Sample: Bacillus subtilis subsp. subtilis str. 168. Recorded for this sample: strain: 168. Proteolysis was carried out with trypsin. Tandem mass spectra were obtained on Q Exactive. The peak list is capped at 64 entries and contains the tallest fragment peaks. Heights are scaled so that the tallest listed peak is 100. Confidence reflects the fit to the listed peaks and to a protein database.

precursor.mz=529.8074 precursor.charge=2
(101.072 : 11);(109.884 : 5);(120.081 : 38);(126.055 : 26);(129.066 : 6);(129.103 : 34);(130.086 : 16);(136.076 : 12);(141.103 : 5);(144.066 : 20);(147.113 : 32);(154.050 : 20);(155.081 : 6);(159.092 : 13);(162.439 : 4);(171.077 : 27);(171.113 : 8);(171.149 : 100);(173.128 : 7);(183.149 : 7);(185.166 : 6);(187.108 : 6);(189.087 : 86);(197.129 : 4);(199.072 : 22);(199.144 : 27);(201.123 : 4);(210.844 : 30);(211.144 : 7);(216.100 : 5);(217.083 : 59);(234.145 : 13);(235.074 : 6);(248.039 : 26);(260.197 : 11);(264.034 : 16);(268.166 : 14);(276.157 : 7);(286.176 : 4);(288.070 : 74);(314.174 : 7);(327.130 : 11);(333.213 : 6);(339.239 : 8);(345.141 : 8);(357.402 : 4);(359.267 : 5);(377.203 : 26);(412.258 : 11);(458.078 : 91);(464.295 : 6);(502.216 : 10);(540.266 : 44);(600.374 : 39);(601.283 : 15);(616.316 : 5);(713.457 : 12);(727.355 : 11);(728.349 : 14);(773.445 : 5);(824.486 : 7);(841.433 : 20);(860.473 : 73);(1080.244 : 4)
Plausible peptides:
1. VVSGEDLVIK (99%)
PTMs: none | Calculated monoisotopic mass: 1057.6019 Da | From protein: RNA-binding protein YlxQ (rulQ, P32729) | Residues: 19-28 | Neutral mass: 1057.600 Da | Residues whose order the peaks leave open: G4-L7
Assigned peaks: 147.113 = y1 | 260.197 = y2 | 359.267 = y3 | 773.445 = y7 | 860.473 = y8 | 199.144 = b2 | 286.176 = b3 | 129.103 = y1-18 | 130.086 = y1-17 | 268.166 = b3-18 | 171.149 = a2